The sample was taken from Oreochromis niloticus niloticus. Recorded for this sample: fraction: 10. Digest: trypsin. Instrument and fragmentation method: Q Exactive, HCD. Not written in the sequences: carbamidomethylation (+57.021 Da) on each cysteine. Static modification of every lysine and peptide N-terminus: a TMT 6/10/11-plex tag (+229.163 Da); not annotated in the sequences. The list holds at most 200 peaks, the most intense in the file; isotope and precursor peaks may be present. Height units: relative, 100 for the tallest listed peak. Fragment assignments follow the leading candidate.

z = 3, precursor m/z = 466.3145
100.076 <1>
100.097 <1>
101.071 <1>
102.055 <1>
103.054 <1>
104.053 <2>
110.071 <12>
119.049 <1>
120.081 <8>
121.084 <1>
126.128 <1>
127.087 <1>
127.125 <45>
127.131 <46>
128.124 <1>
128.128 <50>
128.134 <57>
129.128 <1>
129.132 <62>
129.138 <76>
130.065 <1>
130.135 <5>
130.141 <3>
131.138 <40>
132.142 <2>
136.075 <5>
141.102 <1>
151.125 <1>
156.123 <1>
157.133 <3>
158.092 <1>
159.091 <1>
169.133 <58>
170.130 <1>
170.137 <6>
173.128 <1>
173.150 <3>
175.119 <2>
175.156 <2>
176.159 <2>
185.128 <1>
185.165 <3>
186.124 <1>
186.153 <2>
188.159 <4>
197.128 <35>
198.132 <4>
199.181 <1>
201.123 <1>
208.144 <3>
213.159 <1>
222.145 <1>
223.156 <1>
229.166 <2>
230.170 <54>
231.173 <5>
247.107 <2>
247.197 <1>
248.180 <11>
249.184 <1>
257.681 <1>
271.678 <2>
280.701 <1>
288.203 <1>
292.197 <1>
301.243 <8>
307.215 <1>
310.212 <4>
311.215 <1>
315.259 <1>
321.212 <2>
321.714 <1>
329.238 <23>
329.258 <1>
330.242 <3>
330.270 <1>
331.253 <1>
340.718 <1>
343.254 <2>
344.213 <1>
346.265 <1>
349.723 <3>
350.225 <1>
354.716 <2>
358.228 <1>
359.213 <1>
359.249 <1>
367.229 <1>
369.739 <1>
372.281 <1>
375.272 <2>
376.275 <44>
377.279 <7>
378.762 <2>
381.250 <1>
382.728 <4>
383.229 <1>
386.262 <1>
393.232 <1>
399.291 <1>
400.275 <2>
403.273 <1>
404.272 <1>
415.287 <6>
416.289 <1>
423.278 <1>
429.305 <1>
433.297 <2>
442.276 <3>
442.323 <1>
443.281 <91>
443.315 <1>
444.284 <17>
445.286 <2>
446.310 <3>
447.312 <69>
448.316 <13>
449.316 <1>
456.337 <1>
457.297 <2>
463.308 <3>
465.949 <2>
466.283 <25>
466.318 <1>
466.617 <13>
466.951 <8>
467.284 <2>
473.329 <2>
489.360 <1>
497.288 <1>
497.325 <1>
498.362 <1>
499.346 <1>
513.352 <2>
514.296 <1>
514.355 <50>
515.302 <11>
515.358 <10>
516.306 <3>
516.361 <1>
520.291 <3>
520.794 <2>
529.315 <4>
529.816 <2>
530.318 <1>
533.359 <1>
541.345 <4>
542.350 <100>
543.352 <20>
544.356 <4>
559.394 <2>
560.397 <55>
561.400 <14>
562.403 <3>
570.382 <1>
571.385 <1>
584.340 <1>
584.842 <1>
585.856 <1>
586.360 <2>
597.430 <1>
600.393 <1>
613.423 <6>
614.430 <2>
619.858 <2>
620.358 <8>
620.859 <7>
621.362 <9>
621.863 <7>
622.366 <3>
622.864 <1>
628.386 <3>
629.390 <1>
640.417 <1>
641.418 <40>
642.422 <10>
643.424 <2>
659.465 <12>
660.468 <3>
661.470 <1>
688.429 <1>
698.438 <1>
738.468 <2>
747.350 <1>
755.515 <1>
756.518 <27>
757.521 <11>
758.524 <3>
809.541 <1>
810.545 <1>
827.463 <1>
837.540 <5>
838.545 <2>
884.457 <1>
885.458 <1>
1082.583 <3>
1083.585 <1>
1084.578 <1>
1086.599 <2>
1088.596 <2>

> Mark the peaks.
y1 +K = 376.28 | y2 +A = 447.31 | y3 +I = 560.40 | y3++ = 280.70 | y4 +V = 659.47 | y5 +P = 756.52 | y5++ = 378.76 | b1 +V = 329.24 | b2 +N = 443.28 | b3 +V = 542.35 | b4 +V = 641.42 | b5 +P = 738.47 | b6 +V = 837.54 | y1-NH3 = 359.25 | y2-H2O = 429.31 | a1 = 301.24 | a2 = 415.29 | a3 = 514.36 | a4 = 613.42 | a6 = 809.54 | p+++ = 466.32 | int(IA-CO) = 157.13 | int(VP-CO) = 169.13 | int(IA) = 185.13 | int(VI-CO) = 185.17 | int(VP) = 197.13 | int(VI) = 213.16 | int(PVI) = 310.21 | int(PVIA) = 381.25 | cleaved tag = 230.17 | reporter = 126.13 | reporter = 127.13 | reporter = 127.13 | reporter = 128.12 | reporter = 128.13 | reporter = 128.13 | reporter = 129.13 | reporter = 129.13 | reporter = 129.14 | reporter = 130.14 | reporter = 130.14 | reporter = 131.14 | reporter isotope = 132.14 | int(VP-CO) isotope = 170.14 | int(VP) isotope = 198.13 | cleaved tag isotope = 231.17 | int(PVI) isotope = 311.22 | b1 isotope = 330.24 | y1 isotope = 377.28 | a2 isotope = 416.29 | b2 isotope = 444.28 | b2 2nd isotope = 445.29 | y2 isotope = 448.32 | y2 2nd isotope = 449.32 | a3 isotope = 515.36 | a3 2nd isotope = 516.36 | b3 isotope = 543.35 | b3 2nd isotope = 544.36 | y3 isotope = 561.40 | y3 2nd isotope = 562.40 | a4 isotope = 614.43 | b4 isotope = 642.42 | b4 2nd isotope = 643.42 | y4 isotope = 660.47 | y4 2nd isotope = 661.47 | y5 isotope = 757.52 | y5 2nd isotope = 758.52 | a6 isotope = 810.55 | b6 isotope = 838.55

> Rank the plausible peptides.
  VNVVPVIAK	0.99